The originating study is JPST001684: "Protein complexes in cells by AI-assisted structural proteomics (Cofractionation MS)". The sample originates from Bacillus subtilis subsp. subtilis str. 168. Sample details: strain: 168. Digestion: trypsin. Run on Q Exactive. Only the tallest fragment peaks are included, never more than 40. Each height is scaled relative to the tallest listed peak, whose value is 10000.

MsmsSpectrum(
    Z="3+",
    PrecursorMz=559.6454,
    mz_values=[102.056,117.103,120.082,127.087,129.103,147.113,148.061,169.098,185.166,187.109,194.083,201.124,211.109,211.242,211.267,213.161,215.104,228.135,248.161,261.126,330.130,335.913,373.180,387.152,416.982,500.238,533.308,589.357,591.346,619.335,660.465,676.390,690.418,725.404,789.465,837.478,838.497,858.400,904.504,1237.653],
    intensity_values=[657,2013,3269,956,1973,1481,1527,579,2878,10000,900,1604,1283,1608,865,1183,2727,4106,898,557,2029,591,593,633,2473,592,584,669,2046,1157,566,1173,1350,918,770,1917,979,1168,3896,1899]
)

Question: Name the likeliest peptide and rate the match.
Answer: VQLVGDDLFVTNTKK
Estimated confidence: very high

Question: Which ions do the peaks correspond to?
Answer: 147.113 = y1 +K; 591.346 = y5; 690.418 = y6 +V; 837.478 = y7 +F; 533.308 = y9^2+ +DL; 1237.653 = y11 +GD; 619.335 = y11^2+; 725.404 = y13^2+ +LV; 228.135 = b2 +VQ; 129.103 = y1-H2O; 211.109 = b2-NH3; 387.152 = int VGDD; 120.082 = imm(F)

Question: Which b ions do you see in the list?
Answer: b2.